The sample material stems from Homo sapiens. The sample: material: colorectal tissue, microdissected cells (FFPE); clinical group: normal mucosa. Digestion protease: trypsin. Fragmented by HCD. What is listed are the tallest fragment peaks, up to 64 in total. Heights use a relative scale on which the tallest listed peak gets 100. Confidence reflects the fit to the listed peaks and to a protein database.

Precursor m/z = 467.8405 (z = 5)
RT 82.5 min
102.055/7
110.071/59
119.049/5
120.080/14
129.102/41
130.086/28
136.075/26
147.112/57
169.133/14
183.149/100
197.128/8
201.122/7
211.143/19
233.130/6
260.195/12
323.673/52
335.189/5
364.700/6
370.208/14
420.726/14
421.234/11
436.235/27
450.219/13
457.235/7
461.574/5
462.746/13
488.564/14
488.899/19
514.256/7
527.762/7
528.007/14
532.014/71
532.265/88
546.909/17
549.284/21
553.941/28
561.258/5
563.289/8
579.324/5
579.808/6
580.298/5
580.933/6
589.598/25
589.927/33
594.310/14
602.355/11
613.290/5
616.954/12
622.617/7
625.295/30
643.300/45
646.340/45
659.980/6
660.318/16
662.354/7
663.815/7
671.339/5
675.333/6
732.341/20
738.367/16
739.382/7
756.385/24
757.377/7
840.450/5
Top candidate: PIPRPDPVHNNEETHDQVLK
Probability: 0.98
Alternatives: nothing close
PTMs: none
Formula: C101H159N31O33
Calculated mass: 2334.1717 Da
Backbone bonds with an ion: 10 of 19
Protein match: Large ribosomal subunit protein mL42 (MRPL42, Q9Y6G3)
Protein positions: 74-93
Observed mass: 2334.166 Da
Residues whose order the peaks leave open: P1-I2, P3-D6, P7-V8, N10-E13, Q17-V18
Peak identities:
mz,ion
183.149,a2
110.071,imm(H)
147.112,y1
129.102,y1-H2O
553.941,y14+++
130.086,y1-NH3
756.385,b7-NH3
732.341,y12++
488.899,y12+++ M+1
211.143,b2
370.208,y6++
488.564,y12+++
420.726,y7++
260.195,y2
616.954,b16+++
602.355,y5
563.289,internal PRPDP
663.815,y11++
102.055,imm(E)
662.354,internal PRPDPV
675.333,b12-NH3++
840.450,y7